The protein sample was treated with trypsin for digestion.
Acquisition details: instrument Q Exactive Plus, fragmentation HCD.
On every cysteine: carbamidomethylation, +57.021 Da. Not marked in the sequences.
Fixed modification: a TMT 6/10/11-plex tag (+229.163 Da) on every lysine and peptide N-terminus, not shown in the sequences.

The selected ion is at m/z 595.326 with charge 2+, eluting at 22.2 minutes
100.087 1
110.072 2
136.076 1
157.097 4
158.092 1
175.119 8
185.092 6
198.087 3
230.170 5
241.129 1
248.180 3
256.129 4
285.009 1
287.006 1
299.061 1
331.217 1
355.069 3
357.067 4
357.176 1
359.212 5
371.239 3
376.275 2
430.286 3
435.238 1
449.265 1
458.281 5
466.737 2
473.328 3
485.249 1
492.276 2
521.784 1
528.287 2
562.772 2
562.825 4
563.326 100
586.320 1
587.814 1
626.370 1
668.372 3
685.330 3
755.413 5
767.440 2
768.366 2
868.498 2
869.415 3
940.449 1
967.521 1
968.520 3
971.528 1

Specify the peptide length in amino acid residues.
8 residues long.

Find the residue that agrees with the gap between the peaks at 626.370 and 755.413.
Difference 129.043, in line with glutamate (E) (residue mass 129.043).

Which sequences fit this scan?
EVPAELM(ox)R
ID confidence: 99%

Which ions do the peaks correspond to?
parent-CH4SO 2+ 563.326 | y1 175.119 | b2 458.281 | b1 359.212 | b5 755.413 | intact tag 230.170 | y6-CH4SO 668.372 | a2 430.286 | y3-CH4SO 371.239 | b6 868.498 | y7-CH4SO 767.440 | y1-NH3 158.092 | a1 331.217 | b4 626.370 | parent-H2O 2+ 586.320 | y3 435.238

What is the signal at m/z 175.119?
Assignment for m/z 175.119: y1, i.e. the last residue (R), charge 1+.